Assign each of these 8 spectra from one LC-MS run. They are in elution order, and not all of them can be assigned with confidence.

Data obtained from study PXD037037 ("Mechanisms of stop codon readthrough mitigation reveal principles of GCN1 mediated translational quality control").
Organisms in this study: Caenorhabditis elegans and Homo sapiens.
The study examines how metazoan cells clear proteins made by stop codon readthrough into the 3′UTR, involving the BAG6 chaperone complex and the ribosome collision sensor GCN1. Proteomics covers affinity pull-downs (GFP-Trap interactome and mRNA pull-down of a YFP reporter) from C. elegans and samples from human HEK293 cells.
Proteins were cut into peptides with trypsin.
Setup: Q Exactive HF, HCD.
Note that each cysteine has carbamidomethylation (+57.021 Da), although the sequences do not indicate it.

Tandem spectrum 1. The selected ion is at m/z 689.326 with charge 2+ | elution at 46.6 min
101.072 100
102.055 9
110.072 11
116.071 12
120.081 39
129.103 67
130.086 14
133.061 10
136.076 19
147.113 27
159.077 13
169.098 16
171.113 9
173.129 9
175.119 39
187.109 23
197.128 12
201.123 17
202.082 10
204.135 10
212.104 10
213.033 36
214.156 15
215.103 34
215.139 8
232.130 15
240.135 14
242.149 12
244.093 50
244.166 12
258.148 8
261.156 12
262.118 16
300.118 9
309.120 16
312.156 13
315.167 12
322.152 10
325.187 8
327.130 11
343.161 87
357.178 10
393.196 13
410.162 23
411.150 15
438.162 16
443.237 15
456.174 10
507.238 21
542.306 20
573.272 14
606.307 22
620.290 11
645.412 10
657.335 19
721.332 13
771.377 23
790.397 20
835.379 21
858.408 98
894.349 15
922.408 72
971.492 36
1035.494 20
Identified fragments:
ion	m/z
y1-H2O	129.103
b3	244.093
y1	147.113
y7	790.397
y8-H2O(2+)	443.237
y1-NH3	130.086
a2	159.077
y2	261.156
y5	620.290
b4-H2O	327.130
b5-H2O	456.174
a1	102.055
Putative peptide: EGGTEIAVTEENK as its M+1 isotope - fairly high, 90%

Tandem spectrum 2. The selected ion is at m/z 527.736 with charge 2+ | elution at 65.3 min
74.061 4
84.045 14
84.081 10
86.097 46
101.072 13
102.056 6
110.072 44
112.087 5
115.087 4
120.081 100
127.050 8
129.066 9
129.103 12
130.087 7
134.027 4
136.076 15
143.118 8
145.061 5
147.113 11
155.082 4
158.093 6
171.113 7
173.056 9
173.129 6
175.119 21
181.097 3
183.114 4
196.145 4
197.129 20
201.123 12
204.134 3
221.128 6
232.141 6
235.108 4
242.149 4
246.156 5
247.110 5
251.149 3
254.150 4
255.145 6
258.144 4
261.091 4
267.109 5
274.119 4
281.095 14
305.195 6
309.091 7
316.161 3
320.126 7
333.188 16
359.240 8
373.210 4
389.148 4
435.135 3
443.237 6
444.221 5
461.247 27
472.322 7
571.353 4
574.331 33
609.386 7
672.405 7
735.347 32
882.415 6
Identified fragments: nothing assigned
Putative peptide: unidentified

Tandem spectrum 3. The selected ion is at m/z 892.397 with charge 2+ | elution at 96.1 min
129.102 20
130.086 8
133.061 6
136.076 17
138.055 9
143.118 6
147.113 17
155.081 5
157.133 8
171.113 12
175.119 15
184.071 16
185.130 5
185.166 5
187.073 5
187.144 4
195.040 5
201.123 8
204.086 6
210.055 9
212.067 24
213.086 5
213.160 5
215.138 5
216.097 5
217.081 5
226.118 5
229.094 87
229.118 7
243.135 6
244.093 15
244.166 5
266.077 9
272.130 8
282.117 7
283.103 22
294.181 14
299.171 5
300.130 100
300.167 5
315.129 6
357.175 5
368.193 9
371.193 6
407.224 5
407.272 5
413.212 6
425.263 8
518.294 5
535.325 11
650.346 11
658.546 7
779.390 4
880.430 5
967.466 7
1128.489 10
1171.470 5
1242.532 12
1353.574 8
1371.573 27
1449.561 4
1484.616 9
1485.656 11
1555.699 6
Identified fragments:
ion	m/z
b3	300.130
b2	229.094
y11	1371.573
b2-NH3	212.067
b3-NH3	283.103
y1-H2O	129.102
y1	147.113
DQ internal	244.093
y2	294.181
y10	1242.532
y5	650.346
y4	535.325
AI-CO internal	157.133
y11-H2O	1353.574
y1-NH3	130.086
y8	967.466
b3-H2O	282.117
y13	1555.699
IE internal	243.135
b4	413.212
AI internal	185.130
y7	880.430
y4-NH3	518.294
IE-CO internal	215.138
DQ-CO internal	216.097
y3	407.272
NAI internal	299.171
DQL internal	357.175
y6	779.390
Putative peptide: NNAIEN(deam)CSTEDQLFK - fairly high, 95%

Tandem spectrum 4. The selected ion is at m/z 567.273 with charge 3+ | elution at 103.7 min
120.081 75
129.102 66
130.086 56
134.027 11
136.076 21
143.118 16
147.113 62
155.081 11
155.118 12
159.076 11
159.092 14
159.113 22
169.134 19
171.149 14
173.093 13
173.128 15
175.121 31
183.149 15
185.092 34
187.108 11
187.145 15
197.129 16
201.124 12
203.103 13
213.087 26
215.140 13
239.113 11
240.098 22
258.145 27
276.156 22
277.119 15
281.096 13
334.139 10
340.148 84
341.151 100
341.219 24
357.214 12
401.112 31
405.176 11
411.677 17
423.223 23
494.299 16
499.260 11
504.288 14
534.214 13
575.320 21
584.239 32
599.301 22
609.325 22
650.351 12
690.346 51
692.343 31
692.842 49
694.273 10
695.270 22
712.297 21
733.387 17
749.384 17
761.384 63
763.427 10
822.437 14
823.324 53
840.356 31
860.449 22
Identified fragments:
ion	m/z
Imm-F	120.081
y1-H2O	129.102
b7	761.384
y1	147.113
y1-NH3	130.086
y6-NH3	823.324
b6	690.346
y6	840.356
y2-H2O	258.145
y3	423.223
b8	860.449
y2	276.156
y5-NH3	695.270
y5	712.297
b5	575.320
y6-H2O(2+)	411.677
a7	733.387
b3	357.214
FADA internal	405.176
FAD internal	334.139
Putative peptide: KVEFADAVQQ(deam)CFEK - fairly high, 85%

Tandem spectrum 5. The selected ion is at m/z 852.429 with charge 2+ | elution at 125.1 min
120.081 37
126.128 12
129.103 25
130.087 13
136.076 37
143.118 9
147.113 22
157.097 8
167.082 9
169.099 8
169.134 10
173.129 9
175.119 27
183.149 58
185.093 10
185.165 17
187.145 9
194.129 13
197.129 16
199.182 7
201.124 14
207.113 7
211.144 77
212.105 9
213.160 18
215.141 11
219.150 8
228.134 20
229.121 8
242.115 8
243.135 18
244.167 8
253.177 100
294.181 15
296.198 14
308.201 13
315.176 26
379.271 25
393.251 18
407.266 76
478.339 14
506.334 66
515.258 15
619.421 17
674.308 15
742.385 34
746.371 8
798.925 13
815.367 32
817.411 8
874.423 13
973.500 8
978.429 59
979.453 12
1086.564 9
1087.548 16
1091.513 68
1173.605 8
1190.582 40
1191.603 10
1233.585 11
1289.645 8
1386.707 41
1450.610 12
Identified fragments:
ion	m/z
y1	175.119
y3-H2O	315.176
b2	243.135
y6	674.308
y8	874.423
y11	1233.585
a2	215.141
y9	973.500
Putative peptide: LEVQMEVSLPDETGR as its M+1 isotope - low, 45%

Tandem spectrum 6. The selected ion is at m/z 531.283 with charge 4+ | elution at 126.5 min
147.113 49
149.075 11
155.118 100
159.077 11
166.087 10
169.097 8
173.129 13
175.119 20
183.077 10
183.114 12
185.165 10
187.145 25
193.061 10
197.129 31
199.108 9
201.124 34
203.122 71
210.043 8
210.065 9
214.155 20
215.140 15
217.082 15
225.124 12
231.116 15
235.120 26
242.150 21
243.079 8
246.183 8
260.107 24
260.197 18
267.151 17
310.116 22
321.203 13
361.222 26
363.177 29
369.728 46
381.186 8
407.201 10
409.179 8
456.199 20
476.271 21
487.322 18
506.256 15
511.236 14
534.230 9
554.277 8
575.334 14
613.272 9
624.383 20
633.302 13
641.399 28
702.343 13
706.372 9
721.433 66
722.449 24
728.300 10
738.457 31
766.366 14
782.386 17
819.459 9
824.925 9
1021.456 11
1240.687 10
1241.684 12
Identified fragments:
ion	m/z
a2	203.122
y6	721.433
y1	147.113
PHQ internal	363.177
y6(2+)	361.222
N(deam)GH internal	310.116
y5	624.383
y4	487.322
b2	231.116
PHQLV internal	575.334
y15(2+)	824.925
y2	246.183
Putative peptide: VMQLN(deam)GHVGFDSLPHQLVK as its M+2 isotope - fairly high, 85%

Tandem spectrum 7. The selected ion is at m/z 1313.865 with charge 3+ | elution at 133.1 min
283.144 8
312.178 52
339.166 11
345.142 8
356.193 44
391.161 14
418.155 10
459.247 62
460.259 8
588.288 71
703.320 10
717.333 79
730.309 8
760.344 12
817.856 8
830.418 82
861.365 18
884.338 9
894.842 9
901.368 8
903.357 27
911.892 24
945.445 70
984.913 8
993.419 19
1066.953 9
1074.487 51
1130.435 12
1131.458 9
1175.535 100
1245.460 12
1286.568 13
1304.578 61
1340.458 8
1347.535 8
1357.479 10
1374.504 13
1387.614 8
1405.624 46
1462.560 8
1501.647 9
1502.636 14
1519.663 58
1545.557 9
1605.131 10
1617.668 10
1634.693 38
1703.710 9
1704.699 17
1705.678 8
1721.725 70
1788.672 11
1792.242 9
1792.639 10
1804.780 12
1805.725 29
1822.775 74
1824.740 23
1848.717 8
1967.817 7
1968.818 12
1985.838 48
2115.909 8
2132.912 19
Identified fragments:
ion	m/z
y9	1175.535
y6	830.418
y5	717.333
y15	1822.775
y4	588.288
y7	945.445
y14	1721.725
y3	459.247
y10	1304.578
y12	1519.663
y2	312.178
y8	1074.487
y16	1985.838
y11	1405.624
y13	1634.693
y15(2+)	911.892
y17	2132.912
y16(2+)	993.419
y14(2+)	861.365
y14-NH3	1704.699
y12-NH3	1502.636
NEF internal	391.161
y10-H2O	1286.568
y16-NH3	1968.818
y15-H2O	1804.780
y12(2+)	760.344
y11(2+)	703.320
TSDN internal	418.155
y13-NH3	1617.668
y12-H2O	1501.647
y14-H2O	1703.710
y17(2+)	1066.953
y13(2+)	817.856
y16-NH3(2+)	984.913
y11-H2O	1387.614
TNE internal	345.142
y16-H2O	1967.817
Putative peptide: QLCGLCGNNDDESTNEFYTSDNTETEDIEEFHR - high, 99%

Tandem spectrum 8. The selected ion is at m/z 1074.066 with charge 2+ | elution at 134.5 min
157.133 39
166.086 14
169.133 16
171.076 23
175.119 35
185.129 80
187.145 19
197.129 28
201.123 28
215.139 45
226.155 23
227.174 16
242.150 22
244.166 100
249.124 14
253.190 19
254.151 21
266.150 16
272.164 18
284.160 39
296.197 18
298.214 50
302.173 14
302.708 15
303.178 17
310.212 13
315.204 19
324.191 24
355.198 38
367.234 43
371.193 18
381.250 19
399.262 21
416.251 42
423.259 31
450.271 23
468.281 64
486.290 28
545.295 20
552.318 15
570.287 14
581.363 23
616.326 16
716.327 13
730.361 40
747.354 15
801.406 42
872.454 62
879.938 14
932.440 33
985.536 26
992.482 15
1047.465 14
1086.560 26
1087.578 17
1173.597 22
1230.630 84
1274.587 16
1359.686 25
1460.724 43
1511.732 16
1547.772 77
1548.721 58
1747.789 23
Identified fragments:
ion	m/z
y2	244.166
y13	1230.630
b2	185.129
y16	1547.772
b5-H2O	468.281
y9	872.454
b3	298.214
LT internal	215.139
y15	1460.724
y8	801.406
y4	416.251
y7	730.361
LTS-H2O internal	284.160
a2	157.133
b5	486.290
LT-H2O internal	197.129
SL internal	201.123
y11	1086.560
y10	985.536
y14	1359.686
b6-H2O	581.363
y2-H2O	226.155
y12	1173.597
b4	399.262
y5	545.295
LT-CO internal	187.145
b4-H2O	381.250
y3	315.204
y6	616.326
LL internal	227.174
LTS internal	302.173
Putative peptide: ALLTSLSTEGSTLAANAETAPK as its M+1 isotope - high, 99%